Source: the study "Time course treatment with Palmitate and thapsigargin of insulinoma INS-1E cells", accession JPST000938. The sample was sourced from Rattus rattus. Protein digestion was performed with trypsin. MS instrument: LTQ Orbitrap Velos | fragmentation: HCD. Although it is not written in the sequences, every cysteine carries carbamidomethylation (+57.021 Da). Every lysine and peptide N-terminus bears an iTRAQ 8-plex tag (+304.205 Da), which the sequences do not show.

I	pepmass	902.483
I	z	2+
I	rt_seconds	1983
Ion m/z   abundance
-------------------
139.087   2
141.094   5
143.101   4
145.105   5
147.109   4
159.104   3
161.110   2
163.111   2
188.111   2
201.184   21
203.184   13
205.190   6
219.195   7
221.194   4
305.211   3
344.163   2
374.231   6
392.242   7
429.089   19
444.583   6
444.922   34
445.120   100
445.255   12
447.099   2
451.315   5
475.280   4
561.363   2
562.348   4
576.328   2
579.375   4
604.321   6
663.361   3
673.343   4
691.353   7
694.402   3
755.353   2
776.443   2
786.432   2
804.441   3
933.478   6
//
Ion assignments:
y1+ +K: 451.315
y2+ +Q: 579.375
y3+ +D: 694.402
b1+ +S: 392.242
b4+ +M(ox)ES: 755.353
y2-H2O+: 561.363
y2-NH3+: 562.348
b2-CH4SO+: 475.280
b3-CH4SO+: 604.321
b4-CH4SO+: 691.353
b5-CH4SO+: 804.441
b6-CH4SO+: 933.478
whole tag: 305.211
Candidate: SM(ox)ESIEIDQK, 0.90
PTMs: oxidation on M2
Elemental formula: C62[13C]14H130N18[15N]2O27S
Monoisotopic mass: 1802.9545 Da
Matched intensity: 17%
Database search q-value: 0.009
Protein match: Dual specificity mitogen-activated protein kinase kinase 7 (Map2k7, Q4KSH7)
Location: 86-95
Precursor neutral mass: 1802.951 Da
Order not fixed by the main ion series: M2-S4, I5-I7